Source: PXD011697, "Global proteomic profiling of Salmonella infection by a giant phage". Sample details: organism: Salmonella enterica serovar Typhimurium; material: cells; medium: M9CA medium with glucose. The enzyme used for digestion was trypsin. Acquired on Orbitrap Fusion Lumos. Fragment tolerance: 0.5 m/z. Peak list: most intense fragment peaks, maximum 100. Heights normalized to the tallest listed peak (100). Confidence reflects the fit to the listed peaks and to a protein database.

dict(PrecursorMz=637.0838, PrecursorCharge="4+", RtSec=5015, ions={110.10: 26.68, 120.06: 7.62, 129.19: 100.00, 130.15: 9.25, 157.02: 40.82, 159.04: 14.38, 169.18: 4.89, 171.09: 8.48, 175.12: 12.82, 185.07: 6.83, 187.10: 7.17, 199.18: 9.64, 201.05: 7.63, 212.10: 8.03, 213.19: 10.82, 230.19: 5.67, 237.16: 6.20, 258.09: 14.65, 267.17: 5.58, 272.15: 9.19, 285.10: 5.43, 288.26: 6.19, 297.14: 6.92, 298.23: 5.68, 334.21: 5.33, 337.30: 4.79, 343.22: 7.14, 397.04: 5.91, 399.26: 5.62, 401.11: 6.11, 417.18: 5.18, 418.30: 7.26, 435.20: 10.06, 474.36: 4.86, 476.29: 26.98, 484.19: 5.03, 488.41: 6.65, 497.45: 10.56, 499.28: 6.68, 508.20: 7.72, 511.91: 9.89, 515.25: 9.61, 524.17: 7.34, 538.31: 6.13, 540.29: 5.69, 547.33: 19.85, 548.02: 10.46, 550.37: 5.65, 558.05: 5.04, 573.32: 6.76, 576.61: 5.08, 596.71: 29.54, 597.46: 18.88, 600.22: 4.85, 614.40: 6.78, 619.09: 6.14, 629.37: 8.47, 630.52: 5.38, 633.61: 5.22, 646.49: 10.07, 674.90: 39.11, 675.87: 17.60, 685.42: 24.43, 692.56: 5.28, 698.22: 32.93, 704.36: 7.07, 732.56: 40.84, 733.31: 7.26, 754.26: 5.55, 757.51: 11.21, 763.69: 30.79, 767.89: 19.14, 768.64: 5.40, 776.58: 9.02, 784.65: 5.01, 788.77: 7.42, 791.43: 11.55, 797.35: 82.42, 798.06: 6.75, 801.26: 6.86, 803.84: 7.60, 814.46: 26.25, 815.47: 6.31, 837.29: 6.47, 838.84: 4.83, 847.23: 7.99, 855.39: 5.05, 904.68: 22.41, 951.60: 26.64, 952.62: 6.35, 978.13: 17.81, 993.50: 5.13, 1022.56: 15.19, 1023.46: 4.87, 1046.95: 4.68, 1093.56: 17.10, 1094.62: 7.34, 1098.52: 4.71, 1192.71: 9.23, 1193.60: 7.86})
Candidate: GVTPVHFDSAADGVVAAHEAVNLLR
Certainty: very strong
Modifications: none; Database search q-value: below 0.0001; Order not fixed by the main ion series: G1-V2, P4-V5, D8-A10, N22-L23
What each peak is: H immonium 110.10, F immonium 120.06, a2 129.19, b2 157.02, y1 175.12, a3 230.19, b3 258.09, y2 288.26, y6^2 343.22, y8^2 476.29, y9^2 511.91, y4 515.25, y10^2 547.33, b6-H2O 573.32, y5 614.40, y12^2 646.49, y13^2 674.90, y6 685.42, y20^3 698.22, y14^2 732.56, y22^3 763.69, y15^2 767.89, b17^2 798.06, y7 814.46, y7 isotope 815.47, y18^2 904.68, y8 951.60, y8 isotope 952.62, y19^2 978.13, b10-H2O 993.50, y9 1022.56, y9 isotope 1023.46, y10 1093.56, y10 isotope 1094.62, y11 1192.71, y11 isotope 1193.60